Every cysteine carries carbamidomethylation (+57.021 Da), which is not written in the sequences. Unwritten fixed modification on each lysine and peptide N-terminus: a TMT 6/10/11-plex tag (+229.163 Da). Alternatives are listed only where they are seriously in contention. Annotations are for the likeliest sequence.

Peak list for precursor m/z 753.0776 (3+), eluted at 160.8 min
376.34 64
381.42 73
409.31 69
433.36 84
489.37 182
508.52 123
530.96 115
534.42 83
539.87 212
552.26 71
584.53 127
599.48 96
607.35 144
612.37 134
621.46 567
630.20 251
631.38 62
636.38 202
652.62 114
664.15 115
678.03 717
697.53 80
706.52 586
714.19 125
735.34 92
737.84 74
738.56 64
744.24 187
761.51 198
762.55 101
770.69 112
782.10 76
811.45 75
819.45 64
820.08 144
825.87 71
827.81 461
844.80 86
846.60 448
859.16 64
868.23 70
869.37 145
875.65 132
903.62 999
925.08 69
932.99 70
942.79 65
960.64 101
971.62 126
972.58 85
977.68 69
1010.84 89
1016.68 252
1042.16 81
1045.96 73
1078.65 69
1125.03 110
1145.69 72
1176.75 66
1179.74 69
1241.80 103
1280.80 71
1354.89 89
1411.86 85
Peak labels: 409.31 [y3 +AYR], 508.52 [y4 +V], 636.38 [y5 +Q], 846.60 [y7 +PL], 903.62 [y8 +G], 1016.68 [y9 +L], 1179.74 [y10 +Y], 1280.80 [y11 +T], 735.34 [b4], 977.68 [b6 +LE], 489.37 [b6++], 1078.65 [b7 +T], 539.87 [b7++], 1241.80 [b8 +Y], 621.46 [b8++], 1354.89 [b9 +L], 678.03 [b9++], 1411.86 [b10 +G], 706.52 [b10++], 811.45 [b12++ +PL], 875.65 [b13++ +Q], 925.08 [b14++ +V], 1042.16 [b16++ +AY], 612.37 [b8-H2O++], 697.53 [b10-H2O++], 960.64 [b15++ or b6-NH3]
Rank 1: REYGLETYLGPLQVAYR
Confidence: very high
Formula: C101[13C]4H162N25[15N]O29
Calculated mass: 2256.2106 Da
Precursor error: +0.2 ppm
Bond coverage: 10 of 16
Protein: Ribosome-releasing factor 2, mitochondrial (GFM2, Q969S9)
Residues: 549-565
Taxon: Homo sapiens
Stretches of unproven order: R1-G4, L5-E6, P11-L12, A15-Y16

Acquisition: The sample analysed here came from Homo sapiens. The sample: run type: fraction series; strain: Jurkat; material: cells; health: T-cell acute lymphoblastic leukemia cell line; time: 4 hours; tmt channels: vehicle (DMSO) x3, ALV1 1 µM, ALV2 1 µM; fraction: 18. Proteins were subjected to digestion with trypsin. The instrument was Orbitrap Fusion Lumos, and the fragmentation method was CID. MS2 resolution: low (0.5 m/z tolerance).